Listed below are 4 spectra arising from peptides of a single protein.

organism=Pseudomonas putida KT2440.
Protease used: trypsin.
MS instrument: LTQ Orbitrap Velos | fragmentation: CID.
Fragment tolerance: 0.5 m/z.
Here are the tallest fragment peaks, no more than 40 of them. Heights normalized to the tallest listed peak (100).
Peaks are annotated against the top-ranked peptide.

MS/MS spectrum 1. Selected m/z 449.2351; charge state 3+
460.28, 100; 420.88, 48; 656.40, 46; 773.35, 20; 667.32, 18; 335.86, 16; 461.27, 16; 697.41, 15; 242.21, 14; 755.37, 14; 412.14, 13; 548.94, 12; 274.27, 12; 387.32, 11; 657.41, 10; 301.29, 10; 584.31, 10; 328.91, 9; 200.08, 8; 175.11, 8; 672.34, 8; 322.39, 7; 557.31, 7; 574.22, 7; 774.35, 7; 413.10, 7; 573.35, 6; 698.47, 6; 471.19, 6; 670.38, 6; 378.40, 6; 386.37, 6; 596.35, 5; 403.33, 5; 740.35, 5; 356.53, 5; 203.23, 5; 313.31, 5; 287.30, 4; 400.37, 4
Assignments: y1+ = 175.11; y2+ = 274.27; y5++ = 287.30; y6-H2O++ = 328.91; b7++ = 387.32; y3+ = 403.33; y4+ = 460.28; y4+ 13C = 461.27; b5+ = 557.31; y5+ = 573.35; y6-H2O+ = 656.40; y6-H2O+ 13C = 657.41; b6+ = 672.34; b7-H2O+ = 755.37; b7+ = 773.35; b7+ 13C = 774.35
First choice: KDEALDTLGEVR
Probability correct: 99%

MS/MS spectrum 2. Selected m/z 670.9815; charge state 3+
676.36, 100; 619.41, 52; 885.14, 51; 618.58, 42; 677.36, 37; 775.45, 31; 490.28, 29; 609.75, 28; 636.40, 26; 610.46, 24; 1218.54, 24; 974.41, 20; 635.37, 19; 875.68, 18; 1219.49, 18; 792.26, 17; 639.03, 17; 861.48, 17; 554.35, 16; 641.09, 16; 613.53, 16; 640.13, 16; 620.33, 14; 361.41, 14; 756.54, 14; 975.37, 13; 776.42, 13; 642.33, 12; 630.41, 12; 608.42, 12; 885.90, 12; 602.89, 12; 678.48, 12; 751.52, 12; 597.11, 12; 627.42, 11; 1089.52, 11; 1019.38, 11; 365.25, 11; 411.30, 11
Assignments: y3+ = 361.41; b4-H2O+ = 411.30; y4+ = 490.28; b10++ = 554.35; b11++ = 618.58; y5+ = 619.41; y5+ 13C = 620.33; y6+ = 676.36; y6+ 13C = 677.36; b7+ = 751.52; y13++ = 756.54; y7+ = 775.45; y7+ 13C = 776.42; y14++ = 792.26; b8-H2O+ = 861.48; b16++ = 875.68; y16++ = 885.14; y9+ = 1019.38; b10-H2O+ = 1089.52
First choice: ELDAANHQLDEVGEEVSR
Probability correct: 99%

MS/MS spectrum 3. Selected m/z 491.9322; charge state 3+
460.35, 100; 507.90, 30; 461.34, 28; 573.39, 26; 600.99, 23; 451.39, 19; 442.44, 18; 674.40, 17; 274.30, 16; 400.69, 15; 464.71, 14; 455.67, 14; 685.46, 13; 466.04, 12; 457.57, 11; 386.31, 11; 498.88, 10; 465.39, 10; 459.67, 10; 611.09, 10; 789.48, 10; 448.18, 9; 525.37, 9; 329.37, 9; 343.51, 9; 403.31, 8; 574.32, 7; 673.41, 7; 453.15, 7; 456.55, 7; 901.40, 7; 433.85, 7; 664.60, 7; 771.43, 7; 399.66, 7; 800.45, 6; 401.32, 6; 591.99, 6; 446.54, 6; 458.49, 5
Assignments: y2+ = 274.30; b6++ = 343.51; y3-NH3+ or y7-H2O++ = 386.31; b7++ = 400.69; y3+ = 403.31; b8++ = 451.39; y4+ = 460.35; y4+ 13C = 461.34; b9-H2O++ = 498.88; b9++ = 507.90; y5+ = 573.39; y5+ 13C = 574.32; b11-H2O++ = 591.99; b11++ = 600.99; y12-H2O++ = 664.60; y12++ = 673.41; y6+ = 674.40; b6+ = 685.46; y7-H2O+ = 771.43; y7+ = 789.48; b7+ = 800.45; b8+ = 901.40
First choice: KKDEALDTLGEVR
Probability correct: 99%

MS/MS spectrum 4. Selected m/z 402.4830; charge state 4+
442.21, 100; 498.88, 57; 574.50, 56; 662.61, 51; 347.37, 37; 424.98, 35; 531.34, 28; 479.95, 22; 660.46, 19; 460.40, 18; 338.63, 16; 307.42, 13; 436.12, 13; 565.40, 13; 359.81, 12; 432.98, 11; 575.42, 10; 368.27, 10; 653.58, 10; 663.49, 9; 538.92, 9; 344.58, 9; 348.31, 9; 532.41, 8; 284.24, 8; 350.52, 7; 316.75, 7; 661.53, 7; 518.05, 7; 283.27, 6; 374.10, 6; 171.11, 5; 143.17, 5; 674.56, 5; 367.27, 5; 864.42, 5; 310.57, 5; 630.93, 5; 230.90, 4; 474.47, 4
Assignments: a2+ = 143.17; b2+ = 171.11; y4++ = 230.90; b3+ = 284.24; y3+ = 347.37; b10+++ = 359.81; b7++ = 367.27; b8++ = 424.98; y12+++ = 442.21; y4+ = 460.40; b9++ = 474.47; y13+++ = 479.95; y14+++ = 498.88; y5+ = 531.34; y5+ 13C = 532.41; b10++ = 538.92; b11-H2O++ = 565.40; b11++ = 574.50; b12++ = 630.93; y12-H2O++ = 653.58; y6+ = 660.46; y6+ 13C = 661.53; y12++ = 662.61; b13++ = 674.56
First choice: LGIPSKHDVEALSIK
Probability correct: 99%

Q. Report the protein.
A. Poly granule-associated protein (PP_5008, Q88D20).

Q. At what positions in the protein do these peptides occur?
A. KKDEALDTLGEVR (8-20), KDEALDTLGEVR (9-20), ELDAANHQLDEVGEEVSR (66-83), LGIPSKHDVEALSIK (110-124).

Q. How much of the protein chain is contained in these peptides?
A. The protein has 139 residues and they cover 46 of them (33%).